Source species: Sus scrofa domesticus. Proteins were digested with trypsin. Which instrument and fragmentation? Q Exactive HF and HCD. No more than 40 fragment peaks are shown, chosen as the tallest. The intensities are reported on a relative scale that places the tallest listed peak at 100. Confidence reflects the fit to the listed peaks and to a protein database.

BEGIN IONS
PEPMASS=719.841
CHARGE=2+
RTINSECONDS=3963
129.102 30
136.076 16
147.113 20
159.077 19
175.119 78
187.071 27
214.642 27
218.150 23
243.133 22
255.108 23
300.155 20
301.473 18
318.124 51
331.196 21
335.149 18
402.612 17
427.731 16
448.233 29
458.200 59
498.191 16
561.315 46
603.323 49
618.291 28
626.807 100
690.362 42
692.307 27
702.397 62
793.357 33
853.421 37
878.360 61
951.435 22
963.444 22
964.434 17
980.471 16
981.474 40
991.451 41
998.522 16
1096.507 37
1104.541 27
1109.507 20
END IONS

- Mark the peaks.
  175.119 y1 | 335.149 y2 | 448.233 y3 | 561.315 y4 | 690.362 y5 | 853.421 y6 | 981.474 y7 | 1096.507 y8 | 626.807 y9 2+ | 187.071 b2 | 458.200 b4 | 878.360 b7 | 991.451 b8 | 1104.541 b9 | 318.124 y2-NH3 | 618.291 y9-NH3 2+ | 159.077 a2 | 243.133 int(EL) | 136.076 Imm-Y

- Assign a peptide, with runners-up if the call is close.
  ADRDQYELLC(cam)R
Estimated probability: 0.99